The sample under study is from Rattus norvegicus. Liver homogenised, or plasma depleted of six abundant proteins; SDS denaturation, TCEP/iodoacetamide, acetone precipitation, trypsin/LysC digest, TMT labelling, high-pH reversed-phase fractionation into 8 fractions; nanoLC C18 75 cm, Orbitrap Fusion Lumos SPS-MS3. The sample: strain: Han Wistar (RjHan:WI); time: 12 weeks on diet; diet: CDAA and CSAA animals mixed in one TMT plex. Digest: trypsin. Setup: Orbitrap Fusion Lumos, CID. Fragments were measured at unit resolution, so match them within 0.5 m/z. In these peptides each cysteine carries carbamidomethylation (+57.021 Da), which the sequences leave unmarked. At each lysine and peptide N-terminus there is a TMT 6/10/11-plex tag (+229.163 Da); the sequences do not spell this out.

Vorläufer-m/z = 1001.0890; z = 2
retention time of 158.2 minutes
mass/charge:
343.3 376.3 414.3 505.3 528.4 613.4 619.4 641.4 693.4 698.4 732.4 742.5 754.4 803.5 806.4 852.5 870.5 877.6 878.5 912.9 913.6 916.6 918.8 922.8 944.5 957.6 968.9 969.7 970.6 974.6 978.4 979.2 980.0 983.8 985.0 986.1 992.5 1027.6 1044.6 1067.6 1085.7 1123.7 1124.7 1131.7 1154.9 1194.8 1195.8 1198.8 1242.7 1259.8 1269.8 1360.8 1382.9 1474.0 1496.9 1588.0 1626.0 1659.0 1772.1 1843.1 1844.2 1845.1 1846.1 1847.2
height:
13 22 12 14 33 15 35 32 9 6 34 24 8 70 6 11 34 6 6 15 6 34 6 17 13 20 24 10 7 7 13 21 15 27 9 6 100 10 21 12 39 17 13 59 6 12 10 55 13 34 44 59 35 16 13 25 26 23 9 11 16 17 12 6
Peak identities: {"376.3": "y1", "505.3": "y2", "619.4": "y3", "732.4": "y4", "803.5": "y5", "916.6": "y6", "1044.6": "y7", "1131.7": "y8", "1259.8": "y9", "1360.8": "y10", "1474.0": "y11", "1588.0": "y12", "1659.0": "y13", "343.3": "b1", "414.3": "b2", "528.4": "b3", "641.4": "b4", "742.5": "b5", "870.5": "b6", "957.6": "b7", "1085.7": "b8", "1198.8": "b9", "1269.8": "b10", "1382.9": "b11", "1496.9": "b12", "1626.0": "b13", "1027.6": "y7-NH3", "1242.7": "y9-NH3", "852.5": "b6-H2O", "1067.6": "b8-H2O", "613.4": "a4", "992.5": "parent-H2O^2"}
Potential peptides:
* LANLTQSQIALNEK | almost certain
Mods: only the fixed ones
Mass error: -1.9 ppm
Bonds covered: 13 of 13
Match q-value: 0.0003
Taxon: Rattus norvegicus
Order not fixed by the main ion series: none